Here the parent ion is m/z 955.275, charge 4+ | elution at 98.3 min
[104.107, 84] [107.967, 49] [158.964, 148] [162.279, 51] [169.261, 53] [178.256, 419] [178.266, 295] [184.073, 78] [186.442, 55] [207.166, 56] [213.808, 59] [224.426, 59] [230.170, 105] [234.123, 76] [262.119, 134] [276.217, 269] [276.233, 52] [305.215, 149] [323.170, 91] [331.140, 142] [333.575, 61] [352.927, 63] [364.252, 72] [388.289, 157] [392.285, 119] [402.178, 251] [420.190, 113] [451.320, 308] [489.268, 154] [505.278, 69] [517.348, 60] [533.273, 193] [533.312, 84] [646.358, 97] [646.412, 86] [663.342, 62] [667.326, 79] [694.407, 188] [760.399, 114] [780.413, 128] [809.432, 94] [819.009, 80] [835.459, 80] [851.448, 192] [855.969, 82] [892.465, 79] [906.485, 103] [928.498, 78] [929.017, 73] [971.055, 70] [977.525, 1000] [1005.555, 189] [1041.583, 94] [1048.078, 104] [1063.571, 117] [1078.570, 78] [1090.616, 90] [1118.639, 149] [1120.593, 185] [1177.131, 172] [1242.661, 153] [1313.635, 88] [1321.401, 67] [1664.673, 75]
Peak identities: y1 (451.320), y3 (694.407), y4 (809.432), y6 (977.525), y6++ (489.268), y7 (1090.616), y14++ (1048.078), b2 (262.119), b4 (420.190), b5 (533.273), b6 (646.358), b7 (760.399), b12 (1313.635), b3-H2O (331.140), b4-H2O (402.178), a2 (234.123), a5 (505.278), PPQ internal (323.170), PPQAC(+57.02)I internal (667.326), cleaved tag (305.215)
Putative peptide: NFSAIINPPQAC(+57.02)ILAIGASEDK(+304.21)LIPADNEK(+304.21)
Confidence: probable
PTMs: carbamidomethylation on C12, a TMTpro tag on K22 and a TMTpro tag on K30; Cleavages seen: 12 of 29; Source protein: Dihydrolipoyllysine-residue acetyltransferase component of pyruvate dehydrogenase complex, mitochondrial (Dlat, Q8BMF4); Position in protein: 570-599; Protein's organism: Mus musculus; Precursor neutral mass: 3817.071 Da; Order taken from the database: N1-F2, S3-A4, P8-C12, I13-I16, G17-L23, P25-A26, N28-E29

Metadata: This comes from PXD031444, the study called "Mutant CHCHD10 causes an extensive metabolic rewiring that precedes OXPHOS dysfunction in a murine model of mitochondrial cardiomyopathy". The analysed material came from Mus musculus. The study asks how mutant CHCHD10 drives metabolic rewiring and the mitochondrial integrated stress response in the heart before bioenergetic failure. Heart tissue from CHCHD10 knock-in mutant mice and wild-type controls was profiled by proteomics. Recorded for this sample: material: heart. Protease: trypsin. Which instrument and fragmentation? Orbitrap Fusion Lumos and HCD.